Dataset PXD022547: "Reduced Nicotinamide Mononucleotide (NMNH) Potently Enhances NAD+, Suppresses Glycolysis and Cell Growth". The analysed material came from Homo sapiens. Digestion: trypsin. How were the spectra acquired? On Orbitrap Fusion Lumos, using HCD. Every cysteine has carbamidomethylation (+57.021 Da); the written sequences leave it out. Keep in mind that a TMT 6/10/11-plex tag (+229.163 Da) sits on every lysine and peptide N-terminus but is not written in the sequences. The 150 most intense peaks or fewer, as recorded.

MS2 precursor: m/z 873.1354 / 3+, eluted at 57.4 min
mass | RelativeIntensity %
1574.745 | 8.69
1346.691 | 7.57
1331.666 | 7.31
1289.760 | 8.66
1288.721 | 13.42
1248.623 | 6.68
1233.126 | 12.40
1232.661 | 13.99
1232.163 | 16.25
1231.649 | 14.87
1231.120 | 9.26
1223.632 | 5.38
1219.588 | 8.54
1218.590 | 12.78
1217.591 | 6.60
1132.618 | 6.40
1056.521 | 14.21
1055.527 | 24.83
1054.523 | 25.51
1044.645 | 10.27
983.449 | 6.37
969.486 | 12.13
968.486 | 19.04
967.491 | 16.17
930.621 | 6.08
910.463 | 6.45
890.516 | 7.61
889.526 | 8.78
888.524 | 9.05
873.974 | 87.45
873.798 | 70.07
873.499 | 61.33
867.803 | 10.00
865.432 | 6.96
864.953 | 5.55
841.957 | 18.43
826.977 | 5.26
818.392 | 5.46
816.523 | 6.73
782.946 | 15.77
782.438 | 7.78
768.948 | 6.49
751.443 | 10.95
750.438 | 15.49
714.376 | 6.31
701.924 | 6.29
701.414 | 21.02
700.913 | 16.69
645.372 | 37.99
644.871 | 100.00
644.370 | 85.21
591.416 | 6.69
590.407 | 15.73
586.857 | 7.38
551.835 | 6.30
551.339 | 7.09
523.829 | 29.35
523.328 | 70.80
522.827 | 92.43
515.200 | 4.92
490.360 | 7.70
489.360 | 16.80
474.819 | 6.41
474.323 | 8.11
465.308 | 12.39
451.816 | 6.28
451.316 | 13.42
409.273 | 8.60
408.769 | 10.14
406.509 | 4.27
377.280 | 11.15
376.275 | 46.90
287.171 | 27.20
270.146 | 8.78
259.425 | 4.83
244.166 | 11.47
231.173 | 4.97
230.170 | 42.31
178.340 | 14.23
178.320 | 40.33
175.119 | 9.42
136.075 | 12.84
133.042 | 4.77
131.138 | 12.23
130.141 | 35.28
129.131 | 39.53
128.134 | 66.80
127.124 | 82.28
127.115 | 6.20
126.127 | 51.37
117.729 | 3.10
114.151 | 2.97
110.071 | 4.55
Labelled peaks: y1 (376.275); y2 (489.360); y3 (590.407); y4 (750.438); y5 (910.463); y6 (967.491); y7 (1054.523); y8 (1217.591); b4(2+) (408.769); b5(2+) (465.308); b6 (1044.645); b6(2+) (522.827); b7(2+) (551.339); b8(2+) (586.857); b9(2+) (644.370); b10(2+) (700.913); b11(2+) (782.438); imm. C(cam) (133.042); imm. Y (136.075); whole tag (230.170); tag reporter (126.127); tag reporter (127.124); tag reporter (128.134); tag reporter (129.131); tag reporter (130.141); tag reporter (131.138); whole tag+i (231.173); y1+i (377.280); b4(2+)+i (409.273); y2+i (490.360); b6(2+)+i (523.328); b6(2+)+2i (523.829); y3+i (591.416); b9(2+)+i (644.871); b9(2+)+2i (645.372); b10(2+)+i (701.414); y4+i (751.443); y6+i (968.486); y6+2i (969.486); y7+i (1055.527); y7+2i (1056.521)
Possible sequences:
1. AKASLN[+0.9840]GADIYSGCCTLK, near certain
Modified residues: deamidation on N6; Elemental formula: C104[13C]12H192N25[15N]3O35S2; Calculated monoisotopic mass: 2616.3860 Da; Precursor mass error: -0.6 ppm; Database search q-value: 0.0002; From protein: Heterogeneous nuclear ribonucleoprotein L (HNRNPL, P14866); Protein positions: 247-264; Stretches of unproven order: A1-S4